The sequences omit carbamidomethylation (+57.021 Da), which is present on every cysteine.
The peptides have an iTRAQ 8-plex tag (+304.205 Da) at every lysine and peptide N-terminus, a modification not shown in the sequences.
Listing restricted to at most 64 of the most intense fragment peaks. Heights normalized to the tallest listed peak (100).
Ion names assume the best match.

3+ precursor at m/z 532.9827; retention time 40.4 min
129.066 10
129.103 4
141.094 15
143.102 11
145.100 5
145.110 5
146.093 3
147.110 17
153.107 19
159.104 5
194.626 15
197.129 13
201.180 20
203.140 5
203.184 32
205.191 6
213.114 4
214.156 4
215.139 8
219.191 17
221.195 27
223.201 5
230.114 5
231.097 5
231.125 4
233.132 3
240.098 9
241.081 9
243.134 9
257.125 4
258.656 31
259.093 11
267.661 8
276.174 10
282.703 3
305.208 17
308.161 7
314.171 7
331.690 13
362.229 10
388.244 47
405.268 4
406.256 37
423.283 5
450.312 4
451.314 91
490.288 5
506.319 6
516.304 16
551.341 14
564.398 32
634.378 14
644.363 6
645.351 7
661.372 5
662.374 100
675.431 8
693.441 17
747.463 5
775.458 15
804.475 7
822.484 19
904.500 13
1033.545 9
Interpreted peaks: 215.14 = internal-IE-CO, 231.10 = internal-EE-CO, 241.08 = internal-EE-H2O, 243.13 = internal-IE, 257.13 = internal-QQ, 259.09 = internal-EE, 282.70 = y2^2, 406.26 = b1, 451.31 = y1, 506.32 = a2, 516.30 = b2-H2O, 564.40 = y2, 634.38 = a3, 644.36 = b3-H2O, 645.35 = b3-NH3, 662.37 = b3, 675.43 = y3-H2O, 693.44 = y3, 747.46 = a4, 775.46 = b4, 804.48 = y4-H2O, 822.48 = y4, 904.50 = b5, 1033.55 = b6
Peptide: TQQIEELK (prob. 50%); or TQQLEELK (prob. 50%)

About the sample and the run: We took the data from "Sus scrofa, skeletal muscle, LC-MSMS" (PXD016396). Organism of origin: Sus scrofa domesticus. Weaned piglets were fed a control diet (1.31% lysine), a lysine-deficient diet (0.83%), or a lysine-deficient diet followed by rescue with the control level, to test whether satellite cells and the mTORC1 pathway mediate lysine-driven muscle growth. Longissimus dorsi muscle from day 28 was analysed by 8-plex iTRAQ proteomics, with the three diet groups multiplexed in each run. Conditions of this sample: run type: fraction series; strain: Duroc x Landrace x Large White crossbred; material: longissimus dorsi skeletal muscle; multiplexed diets: control (1.31% lysine), lysine deficiency (0.83% lysine), lysine rescue, pooled reference; fraction: 8. The proteins had been digested by trypsin. Instrument: Orbitrap Fusion, HCD.